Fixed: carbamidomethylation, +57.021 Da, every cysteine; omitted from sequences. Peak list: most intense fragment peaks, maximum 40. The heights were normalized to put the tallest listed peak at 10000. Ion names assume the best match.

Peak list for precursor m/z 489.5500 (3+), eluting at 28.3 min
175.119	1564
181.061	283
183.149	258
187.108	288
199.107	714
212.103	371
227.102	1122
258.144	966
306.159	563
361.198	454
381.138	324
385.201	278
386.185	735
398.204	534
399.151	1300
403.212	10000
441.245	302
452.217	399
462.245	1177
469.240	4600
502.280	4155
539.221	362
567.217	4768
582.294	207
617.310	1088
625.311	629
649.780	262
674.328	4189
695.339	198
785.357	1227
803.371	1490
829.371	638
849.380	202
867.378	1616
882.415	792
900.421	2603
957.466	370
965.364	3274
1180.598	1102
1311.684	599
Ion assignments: [(403.212, "y3"), (567.217, "b5"), (469.240, "b5-H3PO4"), (674.328, "y6"), (502.280, "y4"), (965.364, "b9"), (900.421, "y8"), (867.378, "b9-H3PO4"), (175.119, "y1"), (803.371, "y7"), (399.151, "internal PEGD"), (785.357, "y7-H2O"), (227.102, "internal PE"), (617.310, "y5"), (258.144, "b2"), (882.415, "y8-H2O"), (386.185, "y3-NH3"), (199.107, "internal PE-CO"), (306.159, "y2"), (398.204, "b4-H3PO4"), (539.221, "a5"), (385.201, "y3-H2O"), (695.339, "b7-H3PO4")]
Top candidate: KES[Phospho]AAPEGDVPMR [99%]
Molecular formula: C57H96N17O24PS
Bonds covered: 9 of 12
From protein: Dihydropyrimidinase-related protein 5 (dpysl5b, A0A6P6NTF4)
Location: 505-517
Precursor neutral mass: 1465.628 Da
Order not fixed by the main ion series: K1-E2, S3-A5

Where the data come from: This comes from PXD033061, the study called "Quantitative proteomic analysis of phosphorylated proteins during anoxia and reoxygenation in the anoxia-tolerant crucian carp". Species: Carassius carassius. Sample conditions: material: brain; extract: phosphopeptides (TiO2 enrichment). Digestion of the proteins employed trypsin. For these measurements the instrument was Q Exactive.